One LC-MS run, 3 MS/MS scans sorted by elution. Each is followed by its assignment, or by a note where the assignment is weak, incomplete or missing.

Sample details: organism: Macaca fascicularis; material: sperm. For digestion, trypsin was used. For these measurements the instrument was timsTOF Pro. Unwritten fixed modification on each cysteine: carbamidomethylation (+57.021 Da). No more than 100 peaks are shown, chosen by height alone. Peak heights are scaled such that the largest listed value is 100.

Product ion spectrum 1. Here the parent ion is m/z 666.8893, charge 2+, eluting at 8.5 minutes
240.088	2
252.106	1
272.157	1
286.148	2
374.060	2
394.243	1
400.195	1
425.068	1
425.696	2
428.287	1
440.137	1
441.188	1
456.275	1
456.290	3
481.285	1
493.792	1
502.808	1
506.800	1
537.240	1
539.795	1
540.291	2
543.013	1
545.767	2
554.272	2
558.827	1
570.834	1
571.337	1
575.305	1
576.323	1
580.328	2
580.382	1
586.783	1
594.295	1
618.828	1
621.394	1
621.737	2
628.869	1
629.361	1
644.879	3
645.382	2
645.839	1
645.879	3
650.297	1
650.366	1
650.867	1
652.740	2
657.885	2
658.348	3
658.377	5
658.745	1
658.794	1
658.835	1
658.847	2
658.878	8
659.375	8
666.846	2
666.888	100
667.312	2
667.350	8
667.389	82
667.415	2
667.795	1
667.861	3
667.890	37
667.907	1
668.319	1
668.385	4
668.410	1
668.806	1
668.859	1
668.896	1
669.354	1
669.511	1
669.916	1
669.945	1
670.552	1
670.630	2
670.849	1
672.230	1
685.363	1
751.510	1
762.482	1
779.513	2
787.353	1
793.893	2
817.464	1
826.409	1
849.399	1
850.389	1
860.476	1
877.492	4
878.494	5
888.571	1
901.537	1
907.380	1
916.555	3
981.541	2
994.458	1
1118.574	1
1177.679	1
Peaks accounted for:
mz,ion
286.148,y2-NH3
400.195,y3-NH3
456.290,b4
506.800,b9-H2O²⁺
537.240,y4-NH3
554.272,y4
570.834,b10-H2O²⁺
571.337,b10-H2O²⁺ 13C
657.885,parent-H2O²⁺
658.377,parent-NH3²⁺
666.888,parent²⁺
667.389,parent²⁺ 13C
751.510,a7
762.482,b7-NH3
779.513,b7
860.476,y7-NH3
877.492,y7
888.571,a8
916.555,b8
Peptide call: TVVRPILHNQR
Match probability: 60%
Competing matches: another sequence or form [40%]

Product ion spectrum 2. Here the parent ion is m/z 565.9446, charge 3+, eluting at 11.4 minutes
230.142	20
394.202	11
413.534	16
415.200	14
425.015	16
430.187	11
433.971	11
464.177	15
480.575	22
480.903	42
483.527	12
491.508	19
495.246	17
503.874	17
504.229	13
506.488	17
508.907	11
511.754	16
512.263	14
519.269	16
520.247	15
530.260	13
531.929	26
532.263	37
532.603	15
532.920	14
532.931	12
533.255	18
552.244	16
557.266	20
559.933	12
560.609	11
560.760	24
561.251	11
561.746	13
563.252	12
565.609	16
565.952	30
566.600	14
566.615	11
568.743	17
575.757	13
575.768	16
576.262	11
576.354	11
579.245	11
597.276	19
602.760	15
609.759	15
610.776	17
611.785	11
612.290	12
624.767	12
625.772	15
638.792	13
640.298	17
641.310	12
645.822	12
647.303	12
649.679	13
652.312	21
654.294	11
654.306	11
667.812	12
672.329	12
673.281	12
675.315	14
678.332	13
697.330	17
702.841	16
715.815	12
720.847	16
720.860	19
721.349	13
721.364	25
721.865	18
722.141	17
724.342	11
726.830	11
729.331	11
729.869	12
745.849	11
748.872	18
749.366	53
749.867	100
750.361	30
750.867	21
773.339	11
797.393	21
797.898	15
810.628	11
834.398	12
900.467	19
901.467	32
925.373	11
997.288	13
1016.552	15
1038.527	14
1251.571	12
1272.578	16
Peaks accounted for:
mz,ion
495.246,b6
504.229,b10²⁺
532.263,y15³⁺
561.746,b11²⁺
565.952,parent³⁺
602.760,b12-NH3²⁺
640.298,b7-H2O
672.329,y12²⁺
675.315,b13²⁺
720.860,y13²⁺
721.364,y13²⁺ 13C
721.865,y13²⁺ 13C2
749.366,y14²⁺
901.467,y8
1038.527,y9
Peptide call: TPGPAAYHQ[Ammonia-loss]TDVQVTK
Match probability: 30%
Competing matches: TPGPAAYHQTDVQ[Ammonia-loss]VTK [5%]; another sequence or form [65%]
Same sequence; the site is what is uncertain.

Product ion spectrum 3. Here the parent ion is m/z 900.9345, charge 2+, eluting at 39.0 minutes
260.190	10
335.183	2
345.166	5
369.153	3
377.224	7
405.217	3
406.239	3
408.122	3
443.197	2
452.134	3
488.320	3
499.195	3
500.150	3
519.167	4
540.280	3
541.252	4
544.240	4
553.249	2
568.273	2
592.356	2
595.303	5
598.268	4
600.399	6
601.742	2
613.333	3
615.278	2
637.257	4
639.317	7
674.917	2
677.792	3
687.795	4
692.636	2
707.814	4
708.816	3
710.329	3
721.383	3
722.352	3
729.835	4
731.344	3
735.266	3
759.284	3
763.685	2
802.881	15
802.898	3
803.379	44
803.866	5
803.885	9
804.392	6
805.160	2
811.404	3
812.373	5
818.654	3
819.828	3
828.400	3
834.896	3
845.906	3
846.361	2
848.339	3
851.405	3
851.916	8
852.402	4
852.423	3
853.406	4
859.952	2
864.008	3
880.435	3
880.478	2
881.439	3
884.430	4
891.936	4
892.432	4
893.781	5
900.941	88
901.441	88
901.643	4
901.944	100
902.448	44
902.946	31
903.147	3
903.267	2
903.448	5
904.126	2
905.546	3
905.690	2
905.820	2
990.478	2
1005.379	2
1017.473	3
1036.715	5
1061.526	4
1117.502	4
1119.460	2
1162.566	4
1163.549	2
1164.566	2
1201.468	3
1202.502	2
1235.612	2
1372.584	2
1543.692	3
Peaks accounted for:
mz,ion
260.190,y2
377.224,a4
405.217,b4
568.273,b5
600.399,y6
639.317,b6
722.352,b7-H2O
802.881,y15²⁺
811.404,b8
851.405,y16²⁺
891.936,parent-H2O²⁺
892.432,parent-NH3²⁺
900.941,parent²⁺
901.441,parent²⁺ 13C
901.944,parent²⁺ 13C2
902.448,parent²⁺ 13C3
990.478,y9
1061.526,y10
1162.566,y11
1201.468,b11
Peptide call: VPHAYATADCDLGAVLK
Match probability: 90%
Competing matches: -
Modifications: only the fixed ones; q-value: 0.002; Termini: one end was not made by the enzyme; Order not shown by the fragments: H3-A4, D9-D11, L12-V15, L16-K17